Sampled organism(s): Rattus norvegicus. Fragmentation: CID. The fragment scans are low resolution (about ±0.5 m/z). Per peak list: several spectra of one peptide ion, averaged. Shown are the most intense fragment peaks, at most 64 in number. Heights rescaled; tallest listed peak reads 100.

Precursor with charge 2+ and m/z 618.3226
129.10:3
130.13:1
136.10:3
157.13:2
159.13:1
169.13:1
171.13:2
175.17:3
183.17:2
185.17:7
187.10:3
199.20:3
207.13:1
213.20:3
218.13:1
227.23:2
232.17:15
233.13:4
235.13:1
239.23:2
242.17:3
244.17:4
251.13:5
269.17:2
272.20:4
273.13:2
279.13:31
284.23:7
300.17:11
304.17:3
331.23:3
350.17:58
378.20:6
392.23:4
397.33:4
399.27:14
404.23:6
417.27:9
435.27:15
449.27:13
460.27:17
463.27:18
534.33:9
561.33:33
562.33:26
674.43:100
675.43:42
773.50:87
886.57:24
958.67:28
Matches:
1. YDALVLTNNGR [99%]
Modified residues: none; Matched intensity: 69%; Source protein: Apolipoprotein B-100 (Apob, Q7TMA5); Protein's organism: Rattus norvegicus; Order taken from the database: Y1-D2
Peak identities:
y(1) 175.17
y(2) 232.17
y(4) 460.27
y(5) 561.33
y(6) 674.43
y(7) 773.50
y(8) 886.57
b(2) 279.13
b(3) 350.17
b(4) 463.27
b(5) 562.33
y(1)-H2O 157.13
y(5)-H2O^2+ 272.20
a(2) 251.13
a(4) 435.27
a(5) 534.33